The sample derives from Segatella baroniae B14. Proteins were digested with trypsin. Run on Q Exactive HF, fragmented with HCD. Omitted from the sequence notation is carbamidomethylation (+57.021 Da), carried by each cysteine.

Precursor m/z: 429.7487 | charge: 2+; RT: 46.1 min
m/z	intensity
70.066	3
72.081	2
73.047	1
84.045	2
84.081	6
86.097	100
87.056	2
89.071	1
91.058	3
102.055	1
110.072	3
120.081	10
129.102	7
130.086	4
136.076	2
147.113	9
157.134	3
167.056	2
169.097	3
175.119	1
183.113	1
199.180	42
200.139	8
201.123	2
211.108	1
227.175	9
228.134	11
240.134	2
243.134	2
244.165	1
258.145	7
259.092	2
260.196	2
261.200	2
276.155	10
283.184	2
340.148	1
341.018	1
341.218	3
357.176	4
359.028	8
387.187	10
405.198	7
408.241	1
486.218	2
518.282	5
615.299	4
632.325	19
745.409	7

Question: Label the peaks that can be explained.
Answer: 147.113 (y_1), 276.155 (y_2), 405.198 (y_3), 518.282 (y_4), 632.325 (y_5), 745.409 (y_6), 227.175 (b_2), 341.218 (b_3), 129.102 (y_1-H2O), 130.086 (y_1-NH3), 258.145 (y_2-H2O), 387.187 (y_3-H2O), 615.299 (y_5-NH3), 199.180 (a_2), 200.139 (internal LN-CO), 228.134 (internal LN), 243.134 (internal IE), 259.092 (internal EE), 357.176 (internal NIE), 486.218 (internal NIEE), 84.045 (imm E-H2O), 84.081 (imm K-NH3), 86.097 (imm L/I), 87.056 (imm N), 102.055 (imm E)

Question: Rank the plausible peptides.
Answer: LLNIEEK (prob. 99%)

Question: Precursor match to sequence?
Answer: Expected m/z 429.7502; deviation -3.5 ppm.

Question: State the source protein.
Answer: Exodeoxyribonuclease VII small subunit (xseB, D8DVK2), residues 62 to 68.